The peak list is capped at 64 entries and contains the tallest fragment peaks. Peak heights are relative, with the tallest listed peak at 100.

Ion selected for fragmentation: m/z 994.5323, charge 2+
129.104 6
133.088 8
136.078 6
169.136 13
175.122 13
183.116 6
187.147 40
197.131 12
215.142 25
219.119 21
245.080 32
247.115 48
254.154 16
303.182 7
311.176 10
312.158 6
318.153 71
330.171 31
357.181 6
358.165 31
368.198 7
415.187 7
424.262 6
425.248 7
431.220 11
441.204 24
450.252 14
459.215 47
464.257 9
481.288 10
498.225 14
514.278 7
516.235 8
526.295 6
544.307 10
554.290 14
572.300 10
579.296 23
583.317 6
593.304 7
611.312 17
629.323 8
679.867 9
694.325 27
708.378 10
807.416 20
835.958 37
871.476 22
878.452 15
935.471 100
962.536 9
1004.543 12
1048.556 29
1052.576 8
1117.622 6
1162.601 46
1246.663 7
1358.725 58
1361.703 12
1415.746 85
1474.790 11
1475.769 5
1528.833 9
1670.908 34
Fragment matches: y1 at 175.122, y2 at 303.182, y3 at 450.252, y4 at 579.296, y5 at 694.325, y6 at 807.416, y7 at 878.452, y8 at 935.471, y9 at 1048.556, y10 at 1162.601, y12 at 1358.725, y12(2+) at 679.867, y13 at 1415.746, y13(2+) at 708.378, y14 at 1528.833, b2 at 215.142, b3 at 330.171, b4 at 459.215, b5 at 572.300, b6 at 629.323, b10 at 1052.576, b2-18 at 197.131, b3-18 at 312.158, b4-18 at 441.204, b5-18 at 554.290, b6-18 at 611.312, a2 at 187.147, a4 at 431.220, a5 at 544.307, int(DE) at 245.080, int(GPV) at 254.154, int(PVN) at 311.176, int(GAID) at 357.181, int(IDE) at 358.165, int(GPVN) at 368.198, int(DELG) at 415.187, int(PVNI) at 424.262
Top hit: TIDELGPVNIGAIDEFQR as its M+1 isotope
Conf.: good
Elemental formula: C87H139N23O30
Theoretical neutral mass: 1986.0058 Da
Share of listed intensity explained: 67%

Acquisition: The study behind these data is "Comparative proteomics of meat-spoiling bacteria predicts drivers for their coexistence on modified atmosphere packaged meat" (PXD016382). Conditions of this sample: material: bacterial cells; medium: meat simulation medium; time: exponential growth phase. Digested with trypsin. Which instrument and fragmentation? Q Exactive HF-X and HCD.